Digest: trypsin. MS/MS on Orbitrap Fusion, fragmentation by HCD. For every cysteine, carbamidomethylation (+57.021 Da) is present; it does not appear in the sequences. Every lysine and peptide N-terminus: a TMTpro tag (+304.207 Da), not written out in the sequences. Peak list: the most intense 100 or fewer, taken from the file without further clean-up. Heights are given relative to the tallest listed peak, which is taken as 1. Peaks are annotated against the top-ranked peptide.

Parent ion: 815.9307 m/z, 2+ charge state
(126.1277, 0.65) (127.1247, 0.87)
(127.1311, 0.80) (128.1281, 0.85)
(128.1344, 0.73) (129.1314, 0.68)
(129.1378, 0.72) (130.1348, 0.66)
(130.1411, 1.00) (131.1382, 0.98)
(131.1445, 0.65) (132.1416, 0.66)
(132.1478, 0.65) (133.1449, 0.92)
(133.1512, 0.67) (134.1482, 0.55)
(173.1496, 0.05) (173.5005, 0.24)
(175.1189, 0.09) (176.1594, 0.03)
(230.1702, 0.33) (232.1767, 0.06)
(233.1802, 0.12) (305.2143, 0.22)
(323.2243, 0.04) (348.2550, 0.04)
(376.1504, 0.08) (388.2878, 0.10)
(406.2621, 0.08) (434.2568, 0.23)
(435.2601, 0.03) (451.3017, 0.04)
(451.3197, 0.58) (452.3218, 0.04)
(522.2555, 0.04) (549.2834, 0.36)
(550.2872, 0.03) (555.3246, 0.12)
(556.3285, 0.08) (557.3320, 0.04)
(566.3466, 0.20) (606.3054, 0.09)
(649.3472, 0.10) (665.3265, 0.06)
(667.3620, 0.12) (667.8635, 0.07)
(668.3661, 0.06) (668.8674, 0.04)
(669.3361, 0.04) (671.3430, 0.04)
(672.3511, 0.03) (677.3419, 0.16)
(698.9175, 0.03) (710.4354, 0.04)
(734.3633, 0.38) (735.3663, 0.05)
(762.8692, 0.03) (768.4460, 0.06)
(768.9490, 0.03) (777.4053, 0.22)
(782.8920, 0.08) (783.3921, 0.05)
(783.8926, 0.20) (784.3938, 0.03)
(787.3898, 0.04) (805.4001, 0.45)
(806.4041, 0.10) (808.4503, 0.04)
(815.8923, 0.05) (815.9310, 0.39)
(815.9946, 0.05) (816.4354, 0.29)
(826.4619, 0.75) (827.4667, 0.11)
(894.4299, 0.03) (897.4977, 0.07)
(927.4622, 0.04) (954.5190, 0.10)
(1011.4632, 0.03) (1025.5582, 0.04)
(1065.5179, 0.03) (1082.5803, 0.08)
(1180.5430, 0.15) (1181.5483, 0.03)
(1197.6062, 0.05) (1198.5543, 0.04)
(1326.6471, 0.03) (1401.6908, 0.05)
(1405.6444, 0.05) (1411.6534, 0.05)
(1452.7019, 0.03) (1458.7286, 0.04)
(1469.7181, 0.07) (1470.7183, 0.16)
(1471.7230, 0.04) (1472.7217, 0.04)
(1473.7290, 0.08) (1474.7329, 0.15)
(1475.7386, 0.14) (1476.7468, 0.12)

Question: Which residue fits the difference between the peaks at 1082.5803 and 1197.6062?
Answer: Observed 115.0259, residue mass 115.0269, matched to aspartate (D).

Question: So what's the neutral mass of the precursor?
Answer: 1629.847 Da. Working: subtract the proton mass 1.00728 from the m/z, then multiply by 2.

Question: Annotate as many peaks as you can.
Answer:
- reporter ion, 126.1277
- reporter ion, 127.1247
- reporter ion, 127.1311
- reporter ion, 128.1281
- reporter ion, 128.1344
- reporter ion, 129.1314
- reporter ion, 129.1378
- reporter ion, 130.1348
- reporter ion, 130.1411
- reporter ion, 131.1382
- reporter ion, 131.1445
- reporter ion, 132.1416
- reporter ion, 132.1478
- reporter ion, 133.1449
- reporter ion, 133.1512
- reporter ion, 134.1482
- whole tag, 305.2143
- internal PYD, 376.1504
- a1, 406.2621
- b1, 434.2568
- b1 isotope, 435.2601
- y1, 451.3197
- y1 isotope, 452.3218
- b2, 549.2834
- b2 isotope, 550.2872
- y2, 566.3466
- b3, 606.3054
- a4, 649.3472
- b4, 677.3419
- b5, 734.3633
- b5 isotope, 735.3663
- a6, 777.4053
- b6-H2O, 787.3898
- b6, 805.4001
- b6 isotope, 806.4041
- y4-H2O, 808.4503
- parent 2+, 815.9310
- parent 2+ isotope, 816.4354
- y4, 826.4619
- y4 isotope, 827.4667
- y5, 897.4977
- y6, 954.5190
- y7, 1025.5582
- b8, 1065.5179
- y8, 1082.5803
- b9, 1180.5430
- b9 isotope, 1181.5483
- y9, 1197.6062

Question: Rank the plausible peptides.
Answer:
- EDGAGAPYDK (prob. 99%)

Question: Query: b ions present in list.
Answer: b1, b2, b3, b4, b5, b6, b8 and b9.